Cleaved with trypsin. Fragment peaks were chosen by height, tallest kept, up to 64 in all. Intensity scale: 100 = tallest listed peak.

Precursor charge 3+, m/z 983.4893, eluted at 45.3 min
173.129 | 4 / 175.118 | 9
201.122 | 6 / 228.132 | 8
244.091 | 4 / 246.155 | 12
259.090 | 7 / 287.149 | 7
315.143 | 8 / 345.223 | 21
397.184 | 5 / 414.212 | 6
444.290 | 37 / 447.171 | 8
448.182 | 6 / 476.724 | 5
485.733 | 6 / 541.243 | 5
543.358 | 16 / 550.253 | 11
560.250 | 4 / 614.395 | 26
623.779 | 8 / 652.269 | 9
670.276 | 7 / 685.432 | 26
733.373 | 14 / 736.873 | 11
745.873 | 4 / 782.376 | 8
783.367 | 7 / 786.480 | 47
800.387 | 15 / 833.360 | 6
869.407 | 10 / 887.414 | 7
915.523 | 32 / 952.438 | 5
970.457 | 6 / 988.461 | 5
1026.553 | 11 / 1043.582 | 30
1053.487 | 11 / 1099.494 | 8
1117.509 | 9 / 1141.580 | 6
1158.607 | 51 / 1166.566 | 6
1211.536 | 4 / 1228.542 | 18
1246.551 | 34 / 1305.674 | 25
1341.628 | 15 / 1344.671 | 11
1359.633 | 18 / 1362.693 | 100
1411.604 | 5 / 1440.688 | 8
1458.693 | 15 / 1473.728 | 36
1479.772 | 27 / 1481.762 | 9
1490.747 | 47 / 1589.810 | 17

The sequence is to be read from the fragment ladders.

Converting the precursor at m/z 983.4893 (3+) to neutral mass gives 2947.446 Da.

y series, C-terminal residue first, counted from water plus a proton (19.018):
y1 175.118: +156.100 = R
y2 246.155: +71.037 = A
y3 345.223: +99.068 = V
y4 444.290: +99.067 = V
y5 543.358: +99.068 = V
y6 614.395: +71.037 = A
y7 685.432: +71.037 = A
y8 786.480: +101.048 = T
y9 915.523: +129.043 = E
y10 1043.582: +128.059 = Q
y11 1158.607: +115.025 = D
y12 1305.674: +147.067 = F
y13 1362.693: +57.019 = G
y14 1490.747: +128.054 = Q
y15 1589.810: +99.063 = V
Step from the last y ion to MH+: 1358.64 = a gap (residues unknown)

b ladder as read from the N-terminus, with a proton (1.007) as the base:
b2 315.143: +314.136 = a gap (could be Q + W, in either order)
b3 414.212: +99.069 = V
b? 800.387: +386.175 = a gap (residues unknown)
b? 887.414: +87.027 = S
b? 988.461: +101.047 = T
b? 1117.509: +129.048 = E
b? 1246.551: +129.042 = E
b? 1359.633: +113.082 = L/I
b? 1458.693: +99.060 = V

Putting the steps together: [314.136]V[386.175]STEELVQGFDQETAAVVVAR. This is not a full sequence. Each L may be isoleucine.

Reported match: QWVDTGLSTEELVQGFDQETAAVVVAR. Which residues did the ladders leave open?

314.136 Da is QW, whose residues add up to 314.138.
386.175 Da is DTGL, whose residues add up to 386.180.
Its calculated mass is 2947.456 Da, and the precursor gives 2947.446.

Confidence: secure
Peak identities: 175.118 (y1), 246.155 (y2), 345.223 (y3), 444.290 (y4), 543.358 (y5), 614.395 (y6), 685.432 (y7), 786.480 (y8), 915.523 (y9), 1043.582 (y10), 1158.607 (y11), 1305.674 (y12), 1362.693 (y13), 1490.747 (y14), 745.873 (y14++), 1589.810 (y15), 315.143 (b2), 414.212 (b3), 800.387 (b7), 887.414 (b8), 988.461 (b9), 1117.509 (b10), 1246.551 (b11), 1359.633 (b12), 1458.693 (b13), 1026.553 (y10-NH3), 1141.580 (y11-NH3), 1344.671 (y13-H2O), 1473.728 (y14-NH3), 736.873 (y14-H2O++), 397.184 (b3-NH3), 670.276 (b6-NH3), 782.376 (b7-H2O), 783.367 (b7-NH3), 869.407 (b8-H2O), 970.457 (b9-H2O), 1099.494 (b10-H2O), 1228.542 (b11-H2O), 1341.628 (b12-H2O), 1440.688 (b13-H2O), 287.149 (a2), 173.129 (internal LS-CO), 201.122 (internal LS), 228.132 (internal VQ), 244.091 (internal DQ), 259.090 (internal EE), 447.171 (internal STEE), 448.182 (internal QGFD)